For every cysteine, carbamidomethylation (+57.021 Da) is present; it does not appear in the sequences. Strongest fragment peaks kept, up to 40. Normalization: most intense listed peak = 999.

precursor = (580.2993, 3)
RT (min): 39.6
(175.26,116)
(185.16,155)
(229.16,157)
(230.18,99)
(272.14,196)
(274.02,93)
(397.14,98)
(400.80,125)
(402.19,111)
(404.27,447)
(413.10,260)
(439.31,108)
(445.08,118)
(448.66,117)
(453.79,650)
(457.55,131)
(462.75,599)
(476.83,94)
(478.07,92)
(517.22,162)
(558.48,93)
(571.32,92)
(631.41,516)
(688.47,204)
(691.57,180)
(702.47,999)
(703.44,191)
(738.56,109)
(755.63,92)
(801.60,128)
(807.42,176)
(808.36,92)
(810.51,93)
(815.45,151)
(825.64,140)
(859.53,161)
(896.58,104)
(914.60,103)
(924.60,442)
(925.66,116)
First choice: DHRETVSVIANDLNR
Confidence: confident, 99%
Formula: C71H119N25O26
Share of listed intensity explained: 58%
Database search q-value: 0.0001
Protein: Inositol-3-phosphate synthase (BK022_13930, A0A1S1P4I2)
Species: Methylorubrum extorquens
Neutral mass: 1737.876 Da
Matched peaks:
(175.26,116) "y1"
(185.16,155) "none"
(229.16,157) "none"
(230.18,99) "none"
(272.14,196) "none"
(274.02,93) "none"
(397.14,98) "none"
(400.80,125) "none"
(402.19,111) "none"
(404.27,447) "b7-H2O²⁺"
(413.10,260) "none"
(439.31,108) "none"
(445.08,118) "none"
(448.66,117) "none"
(453.79,650) "b8-H2O²⁺"
(457.55,131) "none"
(462.75,599) "b8²⁺"
(476.83,94) "none"
(478.07,92) "none"
(517.22,162) "none"
(558.48,93) "none"
(571.32,92) "none"
(631.41,516) "y5"
(688.47,204) "none"
(691.57,180) "none"
(702.47,999) "y6"
(703.44,191) "y6 isotope"
(738.56,109) "b6"
(755.63,92) "none"
(801.60,128) "none"
(807.42,176) "none"
(808.36,92) "none"
(810.51,93) "none"
(815.45,151) "y7"
(825.64,140) "b7"
(859.53,161) "none"
(896.58,104) "y8-H2O or a8"
(914.60,103) "y8"
(924.60,442) "b8"
(925.66,116) "b8 isotope"

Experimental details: Material from Methylorubrum extorquens PA1 was analysed. Experimental condition: strain: PA1; material: bacterial cells. Protease used: trypsin. MS/MS on Orbitrap Fusion, fragmentation by HCD. Fragments were measured at unit resolution, so match them within 0.5 m/z.